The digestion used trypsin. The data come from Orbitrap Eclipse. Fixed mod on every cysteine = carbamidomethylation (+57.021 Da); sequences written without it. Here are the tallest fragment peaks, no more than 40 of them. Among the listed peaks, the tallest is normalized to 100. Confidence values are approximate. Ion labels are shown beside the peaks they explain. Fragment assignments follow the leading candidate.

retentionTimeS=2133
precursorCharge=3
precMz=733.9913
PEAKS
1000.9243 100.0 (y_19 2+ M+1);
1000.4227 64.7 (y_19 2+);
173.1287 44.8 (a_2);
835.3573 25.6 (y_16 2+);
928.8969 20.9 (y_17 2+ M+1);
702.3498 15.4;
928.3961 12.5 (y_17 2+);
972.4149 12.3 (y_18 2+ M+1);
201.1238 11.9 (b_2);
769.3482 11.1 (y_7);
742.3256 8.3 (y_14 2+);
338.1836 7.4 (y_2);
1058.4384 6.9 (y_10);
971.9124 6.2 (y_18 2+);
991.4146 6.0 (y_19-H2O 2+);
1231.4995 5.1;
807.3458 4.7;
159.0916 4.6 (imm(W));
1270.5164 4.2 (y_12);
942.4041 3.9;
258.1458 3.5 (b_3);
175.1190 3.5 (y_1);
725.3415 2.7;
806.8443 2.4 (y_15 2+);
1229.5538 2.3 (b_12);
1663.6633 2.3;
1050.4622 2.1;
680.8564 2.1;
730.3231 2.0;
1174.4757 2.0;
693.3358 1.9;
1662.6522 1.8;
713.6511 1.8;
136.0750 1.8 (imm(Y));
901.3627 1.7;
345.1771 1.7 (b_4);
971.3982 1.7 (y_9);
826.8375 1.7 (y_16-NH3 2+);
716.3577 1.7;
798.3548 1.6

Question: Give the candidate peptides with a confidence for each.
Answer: TVGSWGEGRPDSSDGGSTEYR
Reliability: confident
Other contenders: none

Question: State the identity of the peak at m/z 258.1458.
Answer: m/z 258.1458: b_3, the first 3 residues (TVG), charge 1+.

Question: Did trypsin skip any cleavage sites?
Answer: There are none.

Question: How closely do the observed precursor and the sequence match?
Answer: The deviation from the calculated m/z of 733.9894 is +2.5 ppm.